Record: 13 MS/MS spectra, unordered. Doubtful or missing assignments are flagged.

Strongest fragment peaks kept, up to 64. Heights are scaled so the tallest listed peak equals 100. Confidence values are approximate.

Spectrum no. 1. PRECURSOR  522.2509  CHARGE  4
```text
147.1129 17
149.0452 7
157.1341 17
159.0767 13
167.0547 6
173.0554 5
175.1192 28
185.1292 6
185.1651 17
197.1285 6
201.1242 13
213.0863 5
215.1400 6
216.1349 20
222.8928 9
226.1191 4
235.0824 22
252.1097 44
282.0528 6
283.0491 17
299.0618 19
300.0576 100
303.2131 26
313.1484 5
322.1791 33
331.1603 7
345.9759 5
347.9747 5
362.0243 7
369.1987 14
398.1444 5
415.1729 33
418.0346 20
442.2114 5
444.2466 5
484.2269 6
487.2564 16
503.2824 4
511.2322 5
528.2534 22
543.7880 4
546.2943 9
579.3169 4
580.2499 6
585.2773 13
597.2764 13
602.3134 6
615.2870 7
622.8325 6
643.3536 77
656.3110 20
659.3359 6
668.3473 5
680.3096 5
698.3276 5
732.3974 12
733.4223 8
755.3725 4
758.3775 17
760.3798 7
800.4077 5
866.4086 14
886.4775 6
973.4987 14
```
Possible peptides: unknown
Measured neutral mass: 2084.974 Da

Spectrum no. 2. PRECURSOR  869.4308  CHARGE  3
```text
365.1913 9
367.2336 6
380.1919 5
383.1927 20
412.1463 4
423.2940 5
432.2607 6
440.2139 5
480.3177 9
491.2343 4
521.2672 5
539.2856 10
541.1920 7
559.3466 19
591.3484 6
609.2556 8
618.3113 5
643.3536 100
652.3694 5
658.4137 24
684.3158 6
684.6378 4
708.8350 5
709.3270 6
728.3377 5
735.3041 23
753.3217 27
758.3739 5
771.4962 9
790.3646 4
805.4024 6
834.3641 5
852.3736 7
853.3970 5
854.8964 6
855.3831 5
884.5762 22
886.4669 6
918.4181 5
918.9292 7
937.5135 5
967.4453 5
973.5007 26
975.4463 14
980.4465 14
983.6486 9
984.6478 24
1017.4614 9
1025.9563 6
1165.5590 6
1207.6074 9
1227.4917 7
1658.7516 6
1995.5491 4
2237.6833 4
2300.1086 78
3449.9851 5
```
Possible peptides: no peptide assigned
Measured neutral mass: 2605.271 Da

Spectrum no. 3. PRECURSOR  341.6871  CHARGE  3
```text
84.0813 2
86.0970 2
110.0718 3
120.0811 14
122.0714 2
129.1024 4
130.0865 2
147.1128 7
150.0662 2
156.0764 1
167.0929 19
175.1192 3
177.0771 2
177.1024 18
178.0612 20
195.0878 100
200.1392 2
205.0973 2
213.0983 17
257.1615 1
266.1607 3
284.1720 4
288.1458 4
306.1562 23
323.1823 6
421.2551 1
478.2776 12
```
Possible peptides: not identified
Measured neutral mass: 1022.039 Da

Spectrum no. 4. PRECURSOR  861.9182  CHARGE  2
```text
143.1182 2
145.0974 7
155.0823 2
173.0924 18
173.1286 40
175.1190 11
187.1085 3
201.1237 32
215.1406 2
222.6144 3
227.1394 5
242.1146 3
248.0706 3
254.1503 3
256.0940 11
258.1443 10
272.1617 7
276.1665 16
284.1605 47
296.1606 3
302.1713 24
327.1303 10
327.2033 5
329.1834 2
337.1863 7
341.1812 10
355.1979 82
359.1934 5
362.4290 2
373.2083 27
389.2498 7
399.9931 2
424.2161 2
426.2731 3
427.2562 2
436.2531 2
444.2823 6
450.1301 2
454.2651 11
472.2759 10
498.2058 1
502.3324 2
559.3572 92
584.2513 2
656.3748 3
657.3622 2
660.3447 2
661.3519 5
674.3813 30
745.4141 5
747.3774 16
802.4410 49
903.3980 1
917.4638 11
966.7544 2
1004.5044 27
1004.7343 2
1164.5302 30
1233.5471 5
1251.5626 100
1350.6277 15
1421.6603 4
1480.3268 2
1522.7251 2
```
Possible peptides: no confident match
Measured neutral mass: 1721.822 Da

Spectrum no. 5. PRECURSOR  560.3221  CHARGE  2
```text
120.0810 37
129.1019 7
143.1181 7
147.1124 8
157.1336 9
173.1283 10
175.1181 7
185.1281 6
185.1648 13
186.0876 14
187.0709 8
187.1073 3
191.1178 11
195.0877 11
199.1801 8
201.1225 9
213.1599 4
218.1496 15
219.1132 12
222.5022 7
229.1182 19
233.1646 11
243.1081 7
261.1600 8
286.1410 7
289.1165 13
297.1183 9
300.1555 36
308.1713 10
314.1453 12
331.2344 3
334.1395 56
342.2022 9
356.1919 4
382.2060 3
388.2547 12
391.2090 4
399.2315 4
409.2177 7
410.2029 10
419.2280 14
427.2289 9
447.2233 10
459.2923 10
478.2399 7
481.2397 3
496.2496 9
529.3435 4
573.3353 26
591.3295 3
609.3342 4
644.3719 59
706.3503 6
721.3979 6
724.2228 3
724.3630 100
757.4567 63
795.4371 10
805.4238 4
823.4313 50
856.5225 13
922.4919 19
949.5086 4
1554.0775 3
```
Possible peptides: none found
Measured neutral mass: 1118.630 Da

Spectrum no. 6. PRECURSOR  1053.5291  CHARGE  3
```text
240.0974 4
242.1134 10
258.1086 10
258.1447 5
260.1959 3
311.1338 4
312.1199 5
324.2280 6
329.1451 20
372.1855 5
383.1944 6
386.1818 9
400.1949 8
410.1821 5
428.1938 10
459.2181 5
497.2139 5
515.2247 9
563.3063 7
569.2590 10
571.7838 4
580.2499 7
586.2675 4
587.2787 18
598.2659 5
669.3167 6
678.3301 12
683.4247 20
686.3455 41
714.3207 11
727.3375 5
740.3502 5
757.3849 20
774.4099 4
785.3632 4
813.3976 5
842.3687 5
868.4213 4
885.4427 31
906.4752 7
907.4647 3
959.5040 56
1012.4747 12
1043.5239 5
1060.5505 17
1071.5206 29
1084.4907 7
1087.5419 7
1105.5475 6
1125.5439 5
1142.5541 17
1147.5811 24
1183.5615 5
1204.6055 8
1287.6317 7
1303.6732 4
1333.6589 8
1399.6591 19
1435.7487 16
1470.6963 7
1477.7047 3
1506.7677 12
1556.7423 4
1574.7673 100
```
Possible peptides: no confident match
Measured neutral mass: 3157.565 Da

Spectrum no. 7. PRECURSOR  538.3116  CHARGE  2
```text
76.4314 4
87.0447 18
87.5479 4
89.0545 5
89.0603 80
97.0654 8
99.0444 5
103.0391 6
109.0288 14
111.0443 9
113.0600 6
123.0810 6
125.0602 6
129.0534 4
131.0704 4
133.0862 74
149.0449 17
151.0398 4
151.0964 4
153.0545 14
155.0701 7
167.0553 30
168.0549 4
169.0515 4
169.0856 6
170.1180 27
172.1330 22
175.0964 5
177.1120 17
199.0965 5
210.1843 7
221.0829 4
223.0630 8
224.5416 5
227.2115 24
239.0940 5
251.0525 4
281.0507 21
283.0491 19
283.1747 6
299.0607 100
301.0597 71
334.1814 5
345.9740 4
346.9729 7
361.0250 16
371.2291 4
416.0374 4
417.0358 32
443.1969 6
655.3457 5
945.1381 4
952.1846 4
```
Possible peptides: no reliable match
Measured neutral mass: 1074.609 Da

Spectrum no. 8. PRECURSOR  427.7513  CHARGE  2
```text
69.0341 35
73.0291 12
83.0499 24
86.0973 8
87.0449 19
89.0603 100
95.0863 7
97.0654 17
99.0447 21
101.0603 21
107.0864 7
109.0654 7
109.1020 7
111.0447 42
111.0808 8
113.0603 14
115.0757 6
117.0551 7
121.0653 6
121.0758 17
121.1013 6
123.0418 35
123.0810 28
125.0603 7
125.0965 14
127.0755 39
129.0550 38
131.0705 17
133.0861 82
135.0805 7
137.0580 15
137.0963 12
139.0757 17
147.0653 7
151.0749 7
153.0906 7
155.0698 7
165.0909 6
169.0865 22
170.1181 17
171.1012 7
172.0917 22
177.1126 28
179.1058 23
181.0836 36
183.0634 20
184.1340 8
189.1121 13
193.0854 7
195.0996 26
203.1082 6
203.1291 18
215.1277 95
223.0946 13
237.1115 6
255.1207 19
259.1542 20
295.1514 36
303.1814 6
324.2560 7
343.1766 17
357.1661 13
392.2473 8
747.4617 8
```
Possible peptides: unassigned
Measured neutral mass: 853.488 Da

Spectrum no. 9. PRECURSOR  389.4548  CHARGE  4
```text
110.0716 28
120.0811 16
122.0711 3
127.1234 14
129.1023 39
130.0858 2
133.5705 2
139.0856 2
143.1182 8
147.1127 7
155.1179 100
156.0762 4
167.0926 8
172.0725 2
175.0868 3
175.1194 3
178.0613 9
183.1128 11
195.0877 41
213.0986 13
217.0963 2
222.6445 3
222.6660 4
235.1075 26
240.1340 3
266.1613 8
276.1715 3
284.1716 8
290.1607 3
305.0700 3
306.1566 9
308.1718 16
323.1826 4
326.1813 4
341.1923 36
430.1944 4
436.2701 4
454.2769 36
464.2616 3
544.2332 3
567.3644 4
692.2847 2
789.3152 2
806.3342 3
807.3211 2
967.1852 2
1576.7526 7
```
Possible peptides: none found
Measured neutral mass: 1553.790 Da

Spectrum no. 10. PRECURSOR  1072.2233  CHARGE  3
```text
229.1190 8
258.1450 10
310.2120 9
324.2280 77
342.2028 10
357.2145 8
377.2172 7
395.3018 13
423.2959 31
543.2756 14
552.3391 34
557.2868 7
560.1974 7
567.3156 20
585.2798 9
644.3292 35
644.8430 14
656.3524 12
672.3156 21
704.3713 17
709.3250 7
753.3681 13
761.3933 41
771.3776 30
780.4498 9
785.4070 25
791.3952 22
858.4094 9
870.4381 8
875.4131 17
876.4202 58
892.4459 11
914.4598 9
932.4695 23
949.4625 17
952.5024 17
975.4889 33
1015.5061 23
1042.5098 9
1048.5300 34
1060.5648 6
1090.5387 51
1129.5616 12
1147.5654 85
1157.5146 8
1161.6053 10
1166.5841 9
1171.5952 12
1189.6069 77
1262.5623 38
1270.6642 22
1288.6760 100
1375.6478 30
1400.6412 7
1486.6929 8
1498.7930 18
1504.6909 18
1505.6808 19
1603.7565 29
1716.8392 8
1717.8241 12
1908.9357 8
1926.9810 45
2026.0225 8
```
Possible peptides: no confident match
Measured neutral mass: 3213.648 Da

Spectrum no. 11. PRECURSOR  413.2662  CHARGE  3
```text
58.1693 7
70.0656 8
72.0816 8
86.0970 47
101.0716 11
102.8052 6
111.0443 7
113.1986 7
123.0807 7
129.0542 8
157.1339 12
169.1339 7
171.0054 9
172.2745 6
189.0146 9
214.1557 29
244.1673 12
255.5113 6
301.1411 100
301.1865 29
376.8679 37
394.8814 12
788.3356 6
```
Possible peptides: {"KLAPLVTTIGPK": "35%"}
Measured neutral mass: 1236.777 Da
Ions assigned:
86.0970  imm. L/I
301.1865  y3
244.1673  y2
72.0816  imm. V
70.0656  imm. P

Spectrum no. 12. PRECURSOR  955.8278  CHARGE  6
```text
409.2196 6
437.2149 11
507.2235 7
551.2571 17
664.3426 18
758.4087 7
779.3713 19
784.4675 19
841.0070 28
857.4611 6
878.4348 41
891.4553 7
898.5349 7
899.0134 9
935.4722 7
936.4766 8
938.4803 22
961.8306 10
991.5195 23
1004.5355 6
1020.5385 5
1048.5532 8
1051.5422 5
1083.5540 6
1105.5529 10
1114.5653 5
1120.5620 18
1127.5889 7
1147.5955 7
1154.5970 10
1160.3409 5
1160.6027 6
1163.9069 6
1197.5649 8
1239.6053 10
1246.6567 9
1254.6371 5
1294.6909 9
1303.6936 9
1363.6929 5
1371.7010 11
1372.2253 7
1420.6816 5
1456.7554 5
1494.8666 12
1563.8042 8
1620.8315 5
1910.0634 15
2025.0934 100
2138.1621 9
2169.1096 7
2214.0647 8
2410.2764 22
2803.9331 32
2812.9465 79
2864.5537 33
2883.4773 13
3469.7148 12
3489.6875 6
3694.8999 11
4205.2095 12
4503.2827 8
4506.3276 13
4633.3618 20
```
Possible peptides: no reliable match
Measured neutral mass: 5728.923 Da

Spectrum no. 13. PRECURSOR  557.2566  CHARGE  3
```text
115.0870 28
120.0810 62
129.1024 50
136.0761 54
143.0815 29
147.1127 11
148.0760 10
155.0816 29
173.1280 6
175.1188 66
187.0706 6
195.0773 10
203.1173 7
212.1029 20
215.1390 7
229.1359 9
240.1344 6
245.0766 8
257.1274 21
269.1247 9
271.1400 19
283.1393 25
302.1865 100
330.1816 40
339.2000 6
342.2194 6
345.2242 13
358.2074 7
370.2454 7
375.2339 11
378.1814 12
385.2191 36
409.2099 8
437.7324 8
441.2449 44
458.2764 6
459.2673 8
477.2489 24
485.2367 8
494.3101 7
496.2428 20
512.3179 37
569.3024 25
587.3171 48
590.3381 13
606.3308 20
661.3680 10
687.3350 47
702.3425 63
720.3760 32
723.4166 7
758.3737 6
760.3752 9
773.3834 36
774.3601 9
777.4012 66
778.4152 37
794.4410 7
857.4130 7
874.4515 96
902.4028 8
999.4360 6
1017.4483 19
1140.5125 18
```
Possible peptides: not identified
Measured neutral mass: 1668.748 Da

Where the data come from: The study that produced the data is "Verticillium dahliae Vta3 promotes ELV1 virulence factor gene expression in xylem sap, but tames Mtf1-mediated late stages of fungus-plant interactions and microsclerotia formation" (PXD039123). Source organism: Verticillium dahliae JR2. The study examines how the transcription factor Vta3 of the tomato wilt fungus Verticillium dahliae controls virulence genes and the regulator Mtf1. For proteomics, GFP-Trap pull-downs from the wild type, a free-GFP strain and a Vta3-GFP strain tested whether Mtf1 co-purifies with Vta3. The protein sample was treated with trypsin for digestion. Which instrument? Q Exactive HF. Fragment m/z values are singly charged equivalents where a charge could be assigned, and as recorded otherwise.